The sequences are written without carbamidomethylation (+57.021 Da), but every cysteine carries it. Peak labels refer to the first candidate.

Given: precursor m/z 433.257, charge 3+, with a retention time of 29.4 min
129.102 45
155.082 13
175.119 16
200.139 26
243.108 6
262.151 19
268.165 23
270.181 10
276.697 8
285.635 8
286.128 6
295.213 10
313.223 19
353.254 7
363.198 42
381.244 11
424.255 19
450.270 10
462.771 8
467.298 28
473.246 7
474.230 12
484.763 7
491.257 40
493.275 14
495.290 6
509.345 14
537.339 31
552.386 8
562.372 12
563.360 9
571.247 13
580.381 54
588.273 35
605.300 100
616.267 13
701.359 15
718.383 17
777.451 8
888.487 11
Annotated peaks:
ion	m/z
y1	175.119
y2	262.151
y3	363.198
y4	491.257
y5	605.300
y6	718.383
y8	888.487
y9^2+	493.275
b2	200.139
b3	313.223
b5	467.298
b6	580.381
y4-H2O	473.246
y4-NH3	474.230
y5-NH3	588.273
y6-NH3	701.359
y9-NH3^2+	484.763
b3-H2O	295.213
b5-NH3	450.270
b6-H2O	562.372
b6-NH3	563.360
a6	552.386
internal PG	155.082
internal NQ	243.108
internal IPG	268.165
internal PGLLN	495.290
ID: AKIPGLLNQTSR [very high, 98%]
Modifications: none; Cleavages seen: 10 of 11; Neutral mass: 1296.749 Da; Order taken from the database: A1-K2

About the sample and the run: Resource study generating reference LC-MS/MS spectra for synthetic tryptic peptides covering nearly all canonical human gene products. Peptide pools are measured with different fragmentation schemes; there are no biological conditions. Sample conditions: run type: standard. Precursors were fragmented using HCD. Origin: chemical peptide synthesis.